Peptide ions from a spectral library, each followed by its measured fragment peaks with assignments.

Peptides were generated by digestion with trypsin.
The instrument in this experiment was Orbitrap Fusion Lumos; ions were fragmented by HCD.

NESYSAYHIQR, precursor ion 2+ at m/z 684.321
mz 874.455 intens 100 <y7>
mz 244.094 intens 90 <b2>
mz 216.099 intens 58 <a2>
mz 1124.550 intens 57 <y9>
mz 553.322 intens 50 <y4>
mz 716.386 intens 48 <y5>
mz 313.115 intens 43 <b3-H2O>
mz 1037.518 intens 43 <y8>
mz 787.423 intens 43 <y6>
mz 226.083 intens 37 <b2-H2O>
mz 175.120 intens 31 <y1>
mz 136.076 intens 30 <immonium Y>
mz 303.179 intens 30 <y2>
mz 129.103 intens 29
mz 416.263 intens 28 <y3>
mz 331.126 intens 27 <b3>
mz 223.108 intens 25 <SY-CO internal>
mz 562.780 intens 22 <y9^2>
mz 199.072 intens 18 <ES-H2O internal>
mz 110.072 intens 15 <immonium H>
mz 686.383 intens 15
mz 102.055 intens 13 <immonium E>
mz 632.293 intens 12
mz 225.099 intens 11
mz 147.113 intens 11
mz 519.264 intens 11 <y8^2>
mz 181.061 intens 10
mz 227.067 intens 10 <b2-NH3>
mz 171.077 intens 10
mz 217.083 intens 10 <ES internal>
mz 112.051 intens 10
mz 437.732 intens 10 <y7^2>
mz 476.180 intens 9 <b4-H2O>
mz 675.812 intens 9 <precursor-NH3^2>
mz 185.056 intens 9
mz 1018.506 intens 8
mz 314.099 intens 8 <b3-NH3>
mz 185.165 intens 8
mz 674.312 intens 7
mz 509.758 intens 7
mz 682.355 intens 7
mz 251.104 intens 7 <SY internal>
mz 157.061 intens 7
mz 130.087 intens 7
mz 296.089 intens 7
mz 189.088 intens 7 <ES-CO internal>
mz 618.296 intens 7 <y10-H2O^2>
mz 667.303 intens 6
mz 553.772 intens 6 <y9-H2O^2>
mz 198.088 intens 6
mz 359.030 intens 6
mz 627.802 intens 6 <y10^2 13C>
mz 355.071 intens 6
mz 627.300 intens 6 <y10^2>
mz 820.389 intens 6
mz 429.091 intens 5
mz 262.152 intens 5
mz 857.433 intens 5 <y7-NH3>
mz 1107.534 intens 5 <y9-NH3>
mz 338.183 intens 5
mz 213.088 intens 5
mz 104.053 intens 5
mz 235.109 intens 5 <AY internal>
mz 1001.457 intens 4
How sure: confident

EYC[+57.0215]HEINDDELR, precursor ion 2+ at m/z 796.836
mz 129.102 intens 100
mz 175.119 intens 52 <y1>
mz 136.076 intens 48 <immonium Y>
mz 288.204 intens 40 <y2>
mz 112.051 intens 39
mz 152.057 intens 38
mz 787.831 intens 37 <precursor-H2O^2>
mz 110.072 intens 34 <immonium H>
mz 147.113 intens 32
mz 874.427 intens 29 <y7>
mz 1003.470 intens 29 <y8>
mz 173.452 intens 29
mz 926.387 intens 28
mz 1096.491 intens 26
mz 344.219 intens 26
mz 130.087 intens 25
mz 120.081 intens 24
mz 201.124 intens 22
mz 192.077 intens 22
mz 215.139 intens 21
mz 988.520 intens 21
mz 275.172 intens 20
mz 136.062 intens 19
mz 736.332 intens 19
mz 185.165 intens 18
mz 358.210 intens 18
mz 216.088 intens 18
mz 1066.473 intens 17
mz 948.486 intens 17
mz 798.889 intens 17
mz 650.783 intens 17 <y10^2>
mz 285.181 intens 17
mz 244.130 intens 16
mz 532.276 intens 16 <y4>
mz 150.078 intens 16
mz 101.071 intens 16
mz 682.393 intens 15
mz 133.043 intens 15 <immonium C(cam)>
mz 761.343 intens 15 <y6>
mz 199.181 intens 15
mz 228.135 intens 15
mz 408.159 intens 15
mz 504.211 intens 15
mz 212.103 intens 14
mz 243.109 intens 14
mz 1070.595 intens 14
mz 570.767 intens 14 <y9^2>
mz 200.103 intens 14
mz 229.118 intens 13
mz 240.135 intens 13
mz 197.129 intens 13
mz 265.119 intens 13 <a2>
mz 244.094 intens 13
mz 1140.525 intens 13 <y9>
mz 216.099 intens 13
mz 747.377 intens 13
mz 575.318 intens 13
mz 173.092 intens 12
mz 284.124 intens 12
mz 173.129 intens 12
mz 183.113 intens 12
mz 515.284 intens 12
mz 226.119 intens 12
mz 417.246 intens 12 <y3>
How sure: confident

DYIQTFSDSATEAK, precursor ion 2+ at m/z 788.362
mz 251.103 intens 100 <a2>
mz 279.098 intens 69 <b2>
mz 1056.486 intens 50 <y10>
mz 129.103 intens 49 <y1-H2O>
mz 808.370 intens 37 <y8>
mz 955.438 intens 34 <y9>
mz 136.076 intens 28 <immonium Y>
mz 126.092 intens 25
mz 242.151 intens 21 <IQ internal>
mz 120.081 intens 20 <immonium F>
mz 1184.544 intens 18 <y11>
mz 392.183 intens 18 <b3>
mz 606.311 intens 18 <y6>
mz 1167.522 intens 18 <y11-NH3>
mz 448.242 intens 15 <y4>
mz 147.113 intens 15 <y1>
mz 218.151 intens 14 <y2>
mz 721.339 intens 12 <y7>
mz 212.104 intens 12 <QT-H2O internal>
mz 159.092 intens 10
mz 175.119 intens 10
mz 583.772 intens 10 <y11-H2O^2>
mz 228.135 intens 10
mz 239.176 intens 10
mz 904.472 intens 9
mz 325.188 intens 9 <IQT-H2O internal>
mz 372.167 intens 9
mz 101.071 intens 9 <immonium Q>
mz 1001.469 intens 8
mz 975.510 intens 8
mz 343.199 intens 8 <IQT internal>
mz 130.087 intens 8 <y1-NH3>
mz 1166.535 intens 8 <y11-H2O>
mz 98.097 intens 7
mz 1066.490 intens 7
mz 213.088 intens 7
mz 625.315 intens 7
mz 230.114 intens 7 <QT internal>
mz 199.181 intens 7
mz 1160.591 intens 6
mz 200.140 intens 6 <y2-H2O>
mz 347.194 intens 6 <y3>
mz 967.450 intens 6
mz 329.183 intens 6 <y3-H2O>
mz 131.118 intens 6
mz 110.072 intens 6
mz 185.165 intens 5
mz 225.124 intens 5
mz 830.404 intens 5
mz 1102.551 intens 5
mz 892.453 intens 5
mz 201.124 intens 5 <y2-NH3>
mz 258.145 intens 5
mz 913.382 intens 5
mz 838.407 intens 5
mz 519.280 intens 5 <y5>
mz 226.119 intens 5
mz 1149.512 intens 5
mz 1038.473 intens 5 <y10-H2O>
mz 725.323 intens 5
mz 173.129 intens 5
mz 1080.532 intens 5
mz 215.140 intens 4
mz 249.161 intens 4
How sure: confident